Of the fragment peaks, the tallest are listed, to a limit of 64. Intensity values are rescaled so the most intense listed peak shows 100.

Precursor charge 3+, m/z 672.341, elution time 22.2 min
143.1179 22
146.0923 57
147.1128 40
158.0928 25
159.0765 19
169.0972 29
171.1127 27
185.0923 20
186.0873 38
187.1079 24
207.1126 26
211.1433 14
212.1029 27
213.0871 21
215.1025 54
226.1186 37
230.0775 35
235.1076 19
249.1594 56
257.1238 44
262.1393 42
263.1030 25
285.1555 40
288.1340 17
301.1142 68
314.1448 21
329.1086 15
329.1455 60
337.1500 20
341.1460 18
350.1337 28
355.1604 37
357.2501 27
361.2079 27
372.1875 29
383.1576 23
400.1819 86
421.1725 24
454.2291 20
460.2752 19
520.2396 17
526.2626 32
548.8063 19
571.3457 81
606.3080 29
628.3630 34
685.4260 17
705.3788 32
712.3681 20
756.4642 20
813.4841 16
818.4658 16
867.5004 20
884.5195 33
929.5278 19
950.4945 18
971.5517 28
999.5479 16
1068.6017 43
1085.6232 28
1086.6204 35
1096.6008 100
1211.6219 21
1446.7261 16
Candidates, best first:
  VDNAVASFDPDQK(+57.02)PIVDK (likely)
Annotated peaks: y1+ 147.1128 | a2+ 187.1079 | b2+ 215.1025 | y2+ 262.1393 | internal-NAV 285.1555 | internal-DNA 301.1142 | b3+ 329.1455 | internal-PDQ 341.1460 | internal-SFD 350.1337 | y3+ 361.2079 | a4+ 372.1875 | b4-NH3+ 383.1576 | b4+ 400.1819 | internal-ASFD 421.1725 | internal-PDQK(+57.02) 526.2626 | y9++ 548.8063 | y5+ 571.3457 | y6+ 756.4642 | y7-NH3+ 867.5004 | y7+ 884.5195 | y8+ 999.5479 | y9+ 1096.6008 | y10+ 1211.6219

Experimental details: Bacterial cell lysates digested with trypsin, with phosphopeptide analysis; LC-MS/MS on Q Exactive and TripleTOF 5600 instruments. Sample details: organism: Helicobacter pylori. Proteins were cut into peptides with trypsin.